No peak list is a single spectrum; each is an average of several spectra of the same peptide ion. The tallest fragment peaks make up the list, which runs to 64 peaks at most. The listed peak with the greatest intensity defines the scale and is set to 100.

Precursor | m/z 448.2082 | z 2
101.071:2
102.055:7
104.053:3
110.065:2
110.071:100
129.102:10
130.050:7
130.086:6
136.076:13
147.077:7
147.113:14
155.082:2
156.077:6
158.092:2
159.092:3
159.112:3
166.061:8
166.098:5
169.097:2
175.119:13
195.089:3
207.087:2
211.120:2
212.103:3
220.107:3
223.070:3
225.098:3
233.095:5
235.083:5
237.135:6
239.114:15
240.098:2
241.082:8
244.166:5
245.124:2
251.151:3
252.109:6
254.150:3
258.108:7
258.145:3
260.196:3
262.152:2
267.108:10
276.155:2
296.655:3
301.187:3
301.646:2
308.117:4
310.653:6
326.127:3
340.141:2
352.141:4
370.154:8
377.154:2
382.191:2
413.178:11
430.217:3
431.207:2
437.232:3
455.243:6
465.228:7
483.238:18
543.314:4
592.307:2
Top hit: HTMIHEQ
Certainty: confident, 98%
Other possibilities: -
Modified residues: none | Calculated monoisotopic mass: 894.4018 Da | Matched intensity: 55% | Protein: Citrate synthase (gltA, P0ABH7) | Organism: Escherichia coli
Ions assigned: 110.07 imm. H, 483.24 b4, 239.11 b2, 413.18 y3, 267.11 int HE, 370.15 b3, 465.23 b4-H2O, 130.05 y1-NH3, 258.11 y2-H2O, 147.08 y1, 102.06 imm. E, 455.24 a4, 310.65 b5++, 233.10 int TM, 352.14 b3-H2O, 251.15 int IH, 104.05 imm. M, 382.19 int MIH, 211.12 a2, 101.07 imm. Q, 301.65 b5-H2O++

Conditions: Species: Escherichia coli. Fragmented by HCD.